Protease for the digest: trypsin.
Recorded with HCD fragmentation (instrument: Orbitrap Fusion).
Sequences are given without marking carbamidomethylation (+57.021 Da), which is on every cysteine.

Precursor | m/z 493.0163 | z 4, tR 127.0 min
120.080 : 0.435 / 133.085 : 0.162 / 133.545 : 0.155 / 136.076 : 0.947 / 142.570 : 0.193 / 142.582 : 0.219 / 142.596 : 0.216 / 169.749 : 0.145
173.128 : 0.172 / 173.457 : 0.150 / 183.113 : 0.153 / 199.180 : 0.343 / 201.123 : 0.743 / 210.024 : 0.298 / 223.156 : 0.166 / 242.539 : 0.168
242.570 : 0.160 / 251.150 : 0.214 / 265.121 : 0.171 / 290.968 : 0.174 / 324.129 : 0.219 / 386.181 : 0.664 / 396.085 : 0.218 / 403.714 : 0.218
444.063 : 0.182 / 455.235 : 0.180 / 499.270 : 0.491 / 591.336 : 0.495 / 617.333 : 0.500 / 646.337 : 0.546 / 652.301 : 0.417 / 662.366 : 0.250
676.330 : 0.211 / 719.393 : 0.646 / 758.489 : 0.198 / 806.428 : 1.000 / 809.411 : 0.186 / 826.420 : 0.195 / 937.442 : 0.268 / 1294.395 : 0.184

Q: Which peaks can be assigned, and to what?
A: y5 (591.336), y6 +A (662.366), y7 +G (719.393), y8 +S (806.428), y8²⁺ (403.714), b3 +TFH (386.181), b4 +I (499.270), b5 +F (646.337), b6 +Y (809.411), b7 +Q (937.442), internal LS-CO (173.128), internal LS-H2O (183.113), internal LS (201.123), internal HI-CO (223.156), internal HI (251.150), internal GEH (324.129), imm(F) (120.080), imm(Y) (136.076)

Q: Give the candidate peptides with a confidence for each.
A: TFHIFYQLLSGAGEHLK(+8)
Confidence: confident

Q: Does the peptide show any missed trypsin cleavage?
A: There are none.